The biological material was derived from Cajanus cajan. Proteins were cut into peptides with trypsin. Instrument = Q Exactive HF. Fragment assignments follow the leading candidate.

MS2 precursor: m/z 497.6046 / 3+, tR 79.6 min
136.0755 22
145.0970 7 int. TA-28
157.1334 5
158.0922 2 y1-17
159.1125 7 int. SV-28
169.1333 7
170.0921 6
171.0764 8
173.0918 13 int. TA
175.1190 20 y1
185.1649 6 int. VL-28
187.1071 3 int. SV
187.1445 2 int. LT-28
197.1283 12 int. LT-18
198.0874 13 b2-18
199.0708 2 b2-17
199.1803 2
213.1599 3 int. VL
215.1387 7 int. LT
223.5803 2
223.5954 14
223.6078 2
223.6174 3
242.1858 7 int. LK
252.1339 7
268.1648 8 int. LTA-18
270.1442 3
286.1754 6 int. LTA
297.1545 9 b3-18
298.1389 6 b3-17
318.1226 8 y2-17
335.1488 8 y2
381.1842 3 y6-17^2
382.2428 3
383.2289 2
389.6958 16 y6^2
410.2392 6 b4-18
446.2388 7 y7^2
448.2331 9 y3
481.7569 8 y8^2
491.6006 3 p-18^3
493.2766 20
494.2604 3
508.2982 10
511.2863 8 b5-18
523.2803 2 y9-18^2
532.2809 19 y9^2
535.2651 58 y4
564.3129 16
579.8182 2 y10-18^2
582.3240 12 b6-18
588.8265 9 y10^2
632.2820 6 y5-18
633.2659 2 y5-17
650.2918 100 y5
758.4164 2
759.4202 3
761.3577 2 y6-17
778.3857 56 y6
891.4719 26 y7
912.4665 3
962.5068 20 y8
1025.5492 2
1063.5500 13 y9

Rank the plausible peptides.
QSVLTALKDSLC[+57.0215]R, probability 99%

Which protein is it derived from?
NADP-dependent oxidoreductase domain-containing protein (KK1_035555, A0A151RKD6), residues 146 to 158.